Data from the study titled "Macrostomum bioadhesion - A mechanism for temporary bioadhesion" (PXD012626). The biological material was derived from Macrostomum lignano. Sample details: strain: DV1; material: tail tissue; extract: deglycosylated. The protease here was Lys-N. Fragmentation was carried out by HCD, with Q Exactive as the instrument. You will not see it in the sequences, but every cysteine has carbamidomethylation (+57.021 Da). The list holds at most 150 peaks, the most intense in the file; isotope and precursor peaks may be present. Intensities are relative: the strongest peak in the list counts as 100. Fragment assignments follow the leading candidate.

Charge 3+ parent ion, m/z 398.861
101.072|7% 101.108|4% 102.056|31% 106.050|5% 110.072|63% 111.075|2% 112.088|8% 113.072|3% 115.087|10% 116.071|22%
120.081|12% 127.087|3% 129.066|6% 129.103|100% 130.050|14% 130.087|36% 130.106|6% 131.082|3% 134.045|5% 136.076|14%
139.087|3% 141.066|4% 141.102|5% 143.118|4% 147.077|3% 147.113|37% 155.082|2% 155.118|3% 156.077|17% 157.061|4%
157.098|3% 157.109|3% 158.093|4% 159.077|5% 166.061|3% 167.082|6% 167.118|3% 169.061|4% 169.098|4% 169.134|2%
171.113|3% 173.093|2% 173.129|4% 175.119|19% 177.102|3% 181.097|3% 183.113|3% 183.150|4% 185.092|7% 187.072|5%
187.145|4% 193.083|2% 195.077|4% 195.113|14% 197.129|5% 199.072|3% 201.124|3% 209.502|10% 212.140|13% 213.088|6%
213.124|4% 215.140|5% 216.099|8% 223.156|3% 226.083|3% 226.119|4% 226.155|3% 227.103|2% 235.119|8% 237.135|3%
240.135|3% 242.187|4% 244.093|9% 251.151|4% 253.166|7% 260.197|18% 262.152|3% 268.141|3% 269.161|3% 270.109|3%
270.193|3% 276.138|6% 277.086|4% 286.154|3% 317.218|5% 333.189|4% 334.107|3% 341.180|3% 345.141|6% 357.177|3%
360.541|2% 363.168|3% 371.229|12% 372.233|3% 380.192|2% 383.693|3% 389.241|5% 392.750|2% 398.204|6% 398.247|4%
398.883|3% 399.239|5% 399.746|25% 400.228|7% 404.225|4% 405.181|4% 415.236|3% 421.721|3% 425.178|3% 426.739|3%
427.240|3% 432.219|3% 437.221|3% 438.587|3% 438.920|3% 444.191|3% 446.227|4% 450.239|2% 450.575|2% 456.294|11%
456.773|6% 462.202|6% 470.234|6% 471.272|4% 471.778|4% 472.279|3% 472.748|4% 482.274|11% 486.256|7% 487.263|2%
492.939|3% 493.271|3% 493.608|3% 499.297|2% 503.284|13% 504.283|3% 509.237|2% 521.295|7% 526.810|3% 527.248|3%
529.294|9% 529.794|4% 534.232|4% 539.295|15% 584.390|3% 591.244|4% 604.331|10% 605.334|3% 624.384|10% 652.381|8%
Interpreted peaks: y1 (147.11) | y2 (260.20) | y3 (389.24) | y4 (503.28) | y5 (604.33) | b2 (276.14) | b3 (405.18) | b4 (462.20) | b5 (591.24) | y1-H2O (129.10) | y1-NH3 (130.09) | y2-H2O (242.19) | y3-H2O (371.23) | y4-NH3 (486.26) | b2-CH4SO (212.14) | b3-CH4SO (341.18) | b4-CH4SO (398.20) | b4-H2O (444.19) | b5-CH4SO (527.25) | a1 (101.11) | imm E (102.06) | y1-H2O 13C (130.11) | y3-H2O 13C (372.23) | y4-NH3 13C (487.26) | y4 13C (504.28) | y5 13C (605.33)
Proposed peptide: KM[Oxidation]EGETNELK
Conf.: 99%
Formula: C48H83N13O20S
Bond coverage: 8 of 9
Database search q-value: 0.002
Residues the ladder does not order: K1-M2